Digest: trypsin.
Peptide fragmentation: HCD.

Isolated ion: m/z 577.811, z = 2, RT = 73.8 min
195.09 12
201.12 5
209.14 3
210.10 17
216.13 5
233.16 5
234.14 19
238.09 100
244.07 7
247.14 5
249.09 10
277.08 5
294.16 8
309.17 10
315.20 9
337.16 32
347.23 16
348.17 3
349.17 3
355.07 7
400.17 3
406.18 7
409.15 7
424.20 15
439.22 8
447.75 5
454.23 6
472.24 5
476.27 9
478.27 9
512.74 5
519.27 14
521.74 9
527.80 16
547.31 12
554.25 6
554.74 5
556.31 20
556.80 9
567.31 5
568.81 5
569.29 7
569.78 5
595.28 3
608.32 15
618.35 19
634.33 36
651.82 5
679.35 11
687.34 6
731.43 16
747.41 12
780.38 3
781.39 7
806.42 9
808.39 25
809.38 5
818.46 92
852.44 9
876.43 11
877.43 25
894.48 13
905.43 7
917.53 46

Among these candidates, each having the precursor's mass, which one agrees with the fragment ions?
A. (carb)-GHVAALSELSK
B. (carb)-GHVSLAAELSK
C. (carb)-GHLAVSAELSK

B fits best. The b and y ions that match come to 11 for A, 15 for B and 11 for C.

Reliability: 0.99
Fragment assignments: 201.12 [internal SL], 210.10 [a2], 216.13 [y2-H2O], 234.14 [y2], 238.09 [b2], 309.17 [a3], 337.16 [b3], 347.23 [y3], 406.18 [b4-H2O], 424.20 [b4], 476.27 [y4], 519.27 [b5-H2O], 527.80 [y10^2], 547.31 [y5], 568.81 [precursor-H2O^2], 569.29 [precursor-NH3^2], 608.32 [b6], 618.35 [y6], 679.35 [b7], 731.43 [y7], 808.39 [b8], 818.46 [y8], 917.53 [y9]